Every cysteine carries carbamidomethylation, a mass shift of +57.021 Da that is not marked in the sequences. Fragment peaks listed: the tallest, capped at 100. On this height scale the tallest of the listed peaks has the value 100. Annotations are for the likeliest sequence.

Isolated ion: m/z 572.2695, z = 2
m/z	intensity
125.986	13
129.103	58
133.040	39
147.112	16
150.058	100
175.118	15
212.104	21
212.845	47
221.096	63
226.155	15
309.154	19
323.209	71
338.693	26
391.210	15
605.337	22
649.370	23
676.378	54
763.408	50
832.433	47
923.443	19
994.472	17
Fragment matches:
- y1, 150.06
- y2, 221.10
- b3, 212.10
- b4, 309.15
- b7, 605.34
- b8, 676.38
- b8(2+), 338.69
- b9, 763.41
- b10, 923.44
- b11, 994.47
- internal PK, 226.16
- internal PPK, 323.21
Leading candidate: GGPPKPAASCAM (99%)
Modified residues: only the fixed ones | Chemical formula: C47H78N14O15S2 | Theoretical neutral mass: 1142.5213 Da | Precursor mass error: +2.8 ppm | Bonds covered: 7 of 11 | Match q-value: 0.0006 | Protein match: NADH-quinone oxidoreductase (nuoG, Q57DU5) | Position in protein: 54-65 | Specificity: one end was not made by the enzyme | Order not fixed by the main ion series: G1-P3, K5-A7

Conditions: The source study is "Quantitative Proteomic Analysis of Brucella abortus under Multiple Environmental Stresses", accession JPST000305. Sample: Brucella abortus. Sample conditions: strain: 104-M; material: cells. Digestion protease: trypsin. Data acquired on Q Exactive.